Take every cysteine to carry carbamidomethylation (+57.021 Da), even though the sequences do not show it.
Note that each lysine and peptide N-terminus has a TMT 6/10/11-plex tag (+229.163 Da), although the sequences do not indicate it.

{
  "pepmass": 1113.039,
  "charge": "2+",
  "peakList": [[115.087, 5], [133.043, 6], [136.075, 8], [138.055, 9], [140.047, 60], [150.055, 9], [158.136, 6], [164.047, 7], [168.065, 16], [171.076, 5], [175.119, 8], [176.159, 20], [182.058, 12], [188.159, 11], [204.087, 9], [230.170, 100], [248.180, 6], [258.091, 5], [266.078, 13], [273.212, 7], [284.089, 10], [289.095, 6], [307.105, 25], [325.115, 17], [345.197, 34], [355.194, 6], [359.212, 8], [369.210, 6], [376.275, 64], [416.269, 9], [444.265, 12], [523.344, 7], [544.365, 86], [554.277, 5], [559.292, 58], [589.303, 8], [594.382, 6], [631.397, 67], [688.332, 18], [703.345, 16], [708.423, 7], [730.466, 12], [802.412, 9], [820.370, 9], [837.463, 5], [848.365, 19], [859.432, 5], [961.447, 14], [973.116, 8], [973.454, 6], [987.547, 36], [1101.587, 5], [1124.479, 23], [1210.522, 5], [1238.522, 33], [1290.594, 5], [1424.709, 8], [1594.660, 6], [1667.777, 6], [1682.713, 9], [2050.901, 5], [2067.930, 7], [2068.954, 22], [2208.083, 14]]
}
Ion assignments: y1 +K 376.28; y3 +PA 544.37; y4 +S 631.40; y5 +V 730.47; y7 +PC 987.55; y8 +N 1101.59; b1 +D 345.20; b2 +V 444.27; b3 +D 559.29; b4 +E 688.33; b5 +C 848.37; b6 +L 961.45; b7 +M(+31.99) 1124.48; b8 +N 1238.52; b11 +PCV 1594.66; a2 416.27; a5 820.37; a8 1210.52; int. PC 258.09; int. VSPA 355.19; imm(C(cam)) 133.04; cleaved tag 230.17
Plausible peptides:
- DVDECLM(+31.99)NPCVSPAK, 0.90
Modifications: dioxidation on M7
Formula: C86[13C]8H155N21[15N]2O32S3
Theoretical neutral mass: 2224.0580 Da
Cleavages seen: 12 of 14
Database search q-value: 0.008
Taxon: Nematostella vectensis
Precursor neutral mass: 2224.063 Da
Residues whose order the peaks leave open: P9-C10, P13-A14

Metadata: The specimen is from Nematostella vectensis. Sample conditions: material: decellularized mesoglea (extracellular matrix). Protease used: trypsin. Spectra from Q Exactive.